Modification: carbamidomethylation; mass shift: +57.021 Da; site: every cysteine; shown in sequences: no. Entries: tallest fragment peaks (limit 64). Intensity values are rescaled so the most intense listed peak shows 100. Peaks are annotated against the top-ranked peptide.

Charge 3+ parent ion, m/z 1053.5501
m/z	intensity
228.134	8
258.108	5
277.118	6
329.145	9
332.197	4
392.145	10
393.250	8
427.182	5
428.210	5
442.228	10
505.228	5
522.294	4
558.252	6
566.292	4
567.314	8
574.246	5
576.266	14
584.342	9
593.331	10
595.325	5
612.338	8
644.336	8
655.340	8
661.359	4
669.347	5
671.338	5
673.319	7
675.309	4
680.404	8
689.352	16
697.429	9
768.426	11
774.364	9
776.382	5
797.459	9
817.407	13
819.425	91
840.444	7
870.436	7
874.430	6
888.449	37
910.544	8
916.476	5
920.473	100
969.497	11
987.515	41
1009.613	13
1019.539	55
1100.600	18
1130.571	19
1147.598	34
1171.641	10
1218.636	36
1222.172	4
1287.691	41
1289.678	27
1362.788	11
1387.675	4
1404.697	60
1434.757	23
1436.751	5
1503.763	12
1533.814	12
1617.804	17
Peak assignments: {"393.250": "y3", "522.294": "y4", "593.331": "y5", "819.425": "y7", "920.473": "y8", "1019.539": "y9", "1147.598": "y10", "1218.636": "y11", "1289.678": "y12", "1404.697": "y13", "1503.763": "y14", "1617.804": "y15", "332.197": "b3", "576.266": "b5", "689.352": "b6", "817.407": "b7", "888.449": "b8", "987.515": "b9", "1100.600": "b10", "1171.641": "b11", "1130.571": "y10-NH3", "1387.675": "y13-NH3", "558.252": "b5-H2O", "671.338": "b6-H2O", "870.436": "b8-H2O", "969.497": "b9-H2O", "661.359": "a6", "228.134": "LN internal", "258.108": "EQ internal", "277.118": "FE internal", "329.145": "AEQ internal", "392.145": "FED internal", "427.182": "PEAE internal", "442.228": "IAEQ internal", "505.228": "LFED internal", "673.319": "PEAEFV internal"}
Matches:
1) ALFEDIQAVIAEQLNVDAAQVTPEAEFVK (high)
Molecular formula: C142H224N34O47 | Theoretical neutral mass: 3157.6183 Da | Share of listed intensity explained: 74% | Cleavages seen: 20 of 28 | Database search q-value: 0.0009 | From protein: Acyl carrier protein (acpP, Q9ZLS1) | Taxon: Helicobacter pylori | Order taken from the database: A1-F3, E4-D5, E12-L14, P23-E24, F27-K29

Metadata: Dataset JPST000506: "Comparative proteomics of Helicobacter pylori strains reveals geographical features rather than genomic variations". Sample details: organism: Helicobacter pylori. Proteolysis was carried out with trypsin.